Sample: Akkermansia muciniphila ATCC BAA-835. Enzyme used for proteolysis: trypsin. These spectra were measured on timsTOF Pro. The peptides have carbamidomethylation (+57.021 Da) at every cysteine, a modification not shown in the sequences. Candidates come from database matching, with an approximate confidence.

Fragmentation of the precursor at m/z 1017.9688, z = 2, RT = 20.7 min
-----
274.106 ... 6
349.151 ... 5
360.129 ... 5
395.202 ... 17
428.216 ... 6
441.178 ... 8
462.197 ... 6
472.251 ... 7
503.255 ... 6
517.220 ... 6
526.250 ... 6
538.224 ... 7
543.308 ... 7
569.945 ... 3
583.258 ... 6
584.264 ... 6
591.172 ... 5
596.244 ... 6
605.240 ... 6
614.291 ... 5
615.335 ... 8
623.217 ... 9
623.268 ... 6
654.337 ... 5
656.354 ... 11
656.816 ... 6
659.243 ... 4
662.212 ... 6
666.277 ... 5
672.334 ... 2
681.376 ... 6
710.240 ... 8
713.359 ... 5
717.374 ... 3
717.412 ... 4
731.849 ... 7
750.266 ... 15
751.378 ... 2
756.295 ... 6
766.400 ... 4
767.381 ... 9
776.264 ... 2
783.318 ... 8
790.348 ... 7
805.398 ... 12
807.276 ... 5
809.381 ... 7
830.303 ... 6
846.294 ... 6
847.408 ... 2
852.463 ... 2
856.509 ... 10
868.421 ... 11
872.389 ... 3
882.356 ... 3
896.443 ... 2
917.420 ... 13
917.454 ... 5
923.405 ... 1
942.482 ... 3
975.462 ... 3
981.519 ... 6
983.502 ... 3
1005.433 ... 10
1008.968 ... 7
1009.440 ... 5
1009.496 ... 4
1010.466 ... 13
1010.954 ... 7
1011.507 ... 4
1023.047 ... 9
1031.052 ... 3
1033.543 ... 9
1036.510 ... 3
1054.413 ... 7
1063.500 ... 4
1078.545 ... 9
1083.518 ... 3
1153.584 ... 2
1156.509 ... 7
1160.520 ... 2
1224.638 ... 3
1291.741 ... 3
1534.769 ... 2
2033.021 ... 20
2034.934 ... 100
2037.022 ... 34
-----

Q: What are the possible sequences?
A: NSFNCSTATALTLAGMGYR, 0.99

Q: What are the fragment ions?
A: 395.202 y(3) | 526.250 y(4) | 583.258 y(5) | 767.381 y(7) | 868.421 y(8) | 981.519 y(9) | 1153.584 y(11) | 1224.638 y(12) | 917.420 y(17)²⁺ | 349.151 b(3) | 623.217 b(5) | 710.240 b(6) | 882.356 b(8) | 1054.413 b(10) | 654.337 y(13)-H2O²⁺ | 1008.968 p-H2O²⁺ | 1009.440 p-NH3²⁺ | 2034.934 p

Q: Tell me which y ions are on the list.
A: y3, y4, y5, y7, y8, y9, y11, y12 and y17.

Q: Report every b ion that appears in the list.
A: b3, b5, b6, b8 and b10.